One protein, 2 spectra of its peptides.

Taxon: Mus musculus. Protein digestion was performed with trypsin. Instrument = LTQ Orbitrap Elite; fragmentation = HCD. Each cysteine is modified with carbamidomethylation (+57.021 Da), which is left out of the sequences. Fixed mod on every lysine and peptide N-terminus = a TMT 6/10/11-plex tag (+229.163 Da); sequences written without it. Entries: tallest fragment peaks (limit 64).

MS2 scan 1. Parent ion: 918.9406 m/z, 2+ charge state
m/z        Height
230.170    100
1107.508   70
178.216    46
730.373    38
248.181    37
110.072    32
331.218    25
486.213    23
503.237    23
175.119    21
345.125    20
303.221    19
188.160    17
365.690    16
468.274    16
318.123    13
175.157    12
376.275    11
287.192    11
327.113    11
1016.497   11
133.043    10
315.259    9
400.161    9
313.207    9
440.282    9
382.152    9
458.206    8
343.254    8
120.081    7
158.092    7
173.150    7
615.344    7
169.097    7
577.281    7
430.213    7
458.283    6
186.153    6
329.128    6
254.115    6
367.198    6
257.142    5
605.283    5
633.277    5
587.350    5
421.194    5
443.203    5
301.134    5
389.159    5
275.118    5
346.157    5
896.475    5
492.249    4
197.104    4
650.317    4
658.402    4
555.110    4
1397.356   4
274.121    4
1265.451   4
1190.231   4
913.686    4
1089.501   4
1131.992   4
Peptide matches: {"THFDPSCLFPACR": "99%"}
Fragment assignments:
* 110.072 = imm. H
* 120.081 = imm. F
* 133.043 = imm. C(cam)
* 158.092 = y1-17
* 169.097 = internal PA
* 175.119 = y1
* 230.170 = whole tag
* 274.121 = internal CL
* 303.221 = a1
* 318.123 = y2-17
* 327.113 = internal PSC-18
* 329.128 = internal PAC
* 331.218 = b1
* 345.125 = internal PSC
* 389.159 = y3-17
* 400.161 = internal HFD
* 440.282 = a2
* 458.206 = internal PSCL
* 468.274 = b2
* 486.213 = y4-17
* 503.237 = y4
* 587.350 = a3
* 615.344 = b3
* 633.277 = y5-17
* 730.373 = b4
* 1089.501 = y9-18
* 1107.508 = y9

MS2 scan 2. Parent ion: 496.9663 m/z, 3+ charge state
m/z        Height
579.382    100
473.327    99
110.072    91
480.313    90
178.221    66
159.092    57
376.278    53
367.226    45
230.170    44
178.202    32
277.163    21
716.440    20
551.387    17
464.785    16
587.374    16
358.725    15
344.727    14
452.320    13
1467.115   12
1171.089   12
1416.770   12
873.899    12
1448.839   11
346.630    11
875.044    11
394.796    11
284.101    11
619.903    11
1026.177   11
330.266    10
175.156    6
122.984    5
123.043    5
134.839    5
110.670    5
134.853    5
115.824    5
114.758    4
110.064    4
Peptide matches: {"HLVHWNPK": "99%"}
Fragment assignments:
* 110.072 = imm. H
* 159.092 = imm. W
* 230.170 = whole tag
* 358.725 = b4(2+)
* 367.226 = b1
* 376.278 = y1
* 452.320 = a2
* 473.327 = y2
* 480.313 = b2
* 551.387 = a3
* 579.382 = b3
* 587.374 = y3
* 716.440 = b4

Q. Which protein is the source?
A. Carbonic anhydrase 3 (Ca3, P16015).

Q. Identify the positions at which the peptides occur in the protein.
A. HLVHWNPK (119-126), THFDPSCLFPACR (176-188).

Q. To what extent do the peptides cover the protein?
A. Covered residues: 21/260 (8%).